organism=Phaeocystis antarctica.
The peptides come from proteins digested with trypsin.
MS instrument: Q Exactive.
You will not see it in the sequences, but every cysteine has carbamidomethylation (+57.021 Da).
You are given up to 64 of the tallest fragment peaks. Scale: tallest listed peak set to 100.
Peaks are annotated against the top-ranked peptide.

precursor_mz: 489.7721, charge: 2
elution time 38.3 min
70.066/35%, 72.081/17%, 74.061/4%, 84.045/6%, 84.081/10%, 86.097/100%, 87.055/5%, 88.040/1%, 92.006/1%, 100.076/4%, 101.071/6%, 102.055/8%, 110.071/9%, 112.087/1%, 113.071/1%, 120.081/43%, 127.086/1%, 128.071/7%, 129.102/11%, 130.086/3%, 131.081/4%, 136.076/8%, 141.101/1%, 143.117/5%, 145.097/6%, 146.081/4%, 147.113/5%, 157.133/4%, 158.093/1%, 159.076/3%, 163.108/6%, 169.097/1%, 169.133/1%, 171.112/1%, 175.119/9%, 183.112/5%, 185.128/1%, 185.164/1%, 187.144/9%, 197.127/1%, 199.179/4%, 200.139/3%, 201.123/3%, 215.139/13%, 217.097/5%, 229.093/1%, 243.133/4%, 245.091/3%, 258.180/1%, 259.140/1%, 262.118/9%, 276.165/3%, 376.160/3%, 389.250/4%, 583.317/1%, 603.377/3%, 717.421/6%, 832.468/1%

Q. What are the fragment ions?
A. y1 +R = 175.119; y2 +T = 276.165; y3 +L = 389.250; y5 +IT = 603.377; y6 +N = 717.421; b2 +FN = 262.118; b3 +N = 376.160; y1-NH3 = 158.093; y2-NH3 = 259.140; b2-NH3 = 245.091; internal IT-CO = 187.144; internal IT-H2O = 197.127; internal IT = 215.139; internal NN = 229.093; imm. T = 74.061; imm. L/I = 86.097; imm. N = 87.055; imm. R-NH3 = 112.087; imm. F = 120.081

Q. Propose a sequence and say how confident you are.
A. FNNITLTR, probability 0.98

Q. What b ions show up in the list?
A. b2 and b3.

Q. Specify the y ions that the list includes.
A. y1, y2, y3, y5 and y6.

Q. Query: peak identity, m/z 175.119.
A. The ion observed at m/z 175.119 is y1. It represents the last residue (R), charge 1+.

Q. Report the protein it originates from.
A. CTP synthase (PANT1444_LOCUS19494, A0A7S0I1V9), residues 54 to 61.